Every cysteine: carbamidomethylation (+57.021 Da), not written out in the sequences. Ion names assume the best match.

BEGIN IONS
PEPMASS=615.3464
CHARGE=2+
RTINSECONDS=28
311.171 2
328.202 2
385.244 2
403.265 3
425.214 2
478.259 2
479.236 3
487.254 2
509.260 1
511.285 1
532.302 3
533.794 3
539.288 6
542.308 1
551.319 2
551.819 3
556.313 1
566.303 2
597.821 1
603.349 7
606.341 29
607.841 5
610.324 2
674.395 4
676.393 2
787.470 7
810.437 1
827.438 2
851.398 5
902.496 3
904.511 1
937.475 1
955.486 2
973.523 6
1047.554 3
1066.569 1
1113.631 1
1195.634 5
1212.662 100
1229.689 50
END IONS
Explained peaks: y3 +QKK = 403.27, y4 +E = 532.30, y5 +A = 603.35, y6 +A = 674.40, y7 +L = 787.47, y8 +D = 902.50, y9 +A = 973.52, y10++ +K = 551.32, b3 +QKA = 328.20, b5 +DL = 556.31, b8 +AAE = 827.44, b9 +Q = 955.49, y9-H2O++ = 478.26, y10-H2O++ = 542.31, b3-NH3 = 311.17, b4-H2O = 425.21, b5-NH3 = 539.29, b6-NH3 = 610.32, b9-H2O = 937.48, b10-NH3 = 1066.57, p-H2O++ = 606.34, p = 1229.69
Assignment: QKADLAAEQKK
Chance of being right: 99%
Next best: none found
Formula: C52H92N16O18
Monoisotopic mass: 1228.6776 Da
Error: +0.6 ppm
Cleavages seen: 9 of 10
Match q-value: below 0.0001
Observed mass: 1228.678 Da

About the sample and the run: The sample was taken from Flavobacterium johnsoniae. Digestion of the proteins employed trypsin. Data were collected on timsTOF Pro.